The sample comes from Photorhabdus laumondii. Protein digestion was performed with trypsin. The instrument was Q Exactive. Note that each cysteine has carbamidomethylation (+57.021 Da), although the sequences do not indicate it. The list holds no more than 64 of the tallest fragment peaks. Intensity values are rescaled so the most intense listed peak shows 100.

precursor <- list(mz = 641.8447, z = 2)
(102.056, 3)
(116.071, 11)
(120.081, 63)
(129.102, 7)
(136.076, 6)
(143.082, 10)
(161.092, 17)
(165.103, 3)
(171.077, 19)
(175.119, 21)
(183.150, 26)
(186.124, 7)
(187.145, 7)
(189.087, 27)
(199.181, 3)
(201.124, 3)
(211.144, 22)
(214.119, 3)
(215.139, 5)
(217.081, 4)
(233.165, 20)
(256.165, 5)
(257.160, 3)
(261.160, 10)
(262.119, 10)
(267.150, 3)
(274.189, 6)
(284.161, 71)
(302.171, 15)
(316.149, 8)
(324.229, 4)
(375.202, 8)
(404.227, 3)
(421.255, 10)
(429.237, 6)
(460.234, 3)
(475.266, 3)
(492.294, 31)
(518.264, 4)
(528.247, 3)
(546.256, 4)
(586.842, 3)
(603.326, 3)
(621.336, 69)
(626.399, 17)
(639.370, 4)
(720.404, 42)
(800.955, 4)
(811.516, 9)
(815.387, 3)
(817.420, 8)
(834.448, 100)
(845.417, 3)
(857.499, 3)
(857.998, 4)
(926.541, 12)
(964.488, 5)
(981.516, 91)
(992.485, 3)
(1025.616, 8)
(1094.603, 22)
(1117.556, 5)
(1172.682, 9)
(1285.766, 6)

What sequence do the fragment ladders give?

With a charge of 2+, the precursor at m/z 641.8447 amounts to 1281.675 Da as a neutral molecule.

In the y series, reading runs from the C-terminus and begins at water plus a proton (19.018):
y1 175.119: +156.101 = R
y2 274.189: +99.070 = V
y3 421.255: +147.066 = F
y4 492.294: +71.039 = A
y5 621.336: +129.042 = E
y6 720.404: +99.068 = V
y7 834.448: +114.044 = N
y8 981.516: +147.068 = F
y9 1094.603: +113.087 = L/I
The gap from the last y ion to the whole peptide (MH+) is 188.08, which corresponds to possibly G + M, or S + T (order not shown)

b series, read from the N-terminus, starting from a proton (1.007):
b2 189.087: +188.080 = possibly G + M, or S + T (order not shown)
b3 302.171: +113.084 = L/I

Sequence with mass gaps: [188.080 Da]LFNVEAFVR. L stands for leucine or isoleucine, which have the same mass.

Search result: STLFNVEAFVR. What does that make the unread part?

188.080 Da is ST, whose residues add up to 188.080.
Its calculated mass is 1281.672 Da, and the precursor gives 1281.675.

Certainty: secure
Matched peaks:
834.45  y7
981.52  y8
284.16  b3-H2O
621.34  y5
120.08  Imm-F
720.40  y6
492.29  y4
189.09  b2
1094.60  y9
175.12  y1
233.17  internal LF-CO
171.08  b2-H2O
161.09  a2
302.17  b3
262.12  internal FN
421.26  y3
261.16  internal LF
817.42  y7-NH3
375.20  internal LFN
187.15  internal TL-CO
186.12  internal NV-CO
274.19  y2
964.49  y8-NH3
215.14  internal TL
546.26  b5-NH3
214.12  internal NV
475.27  y4-NH3
603.33  y5-H2O
404.23  y3-NH3
102.06  Imm-E
257.16  y2-NH3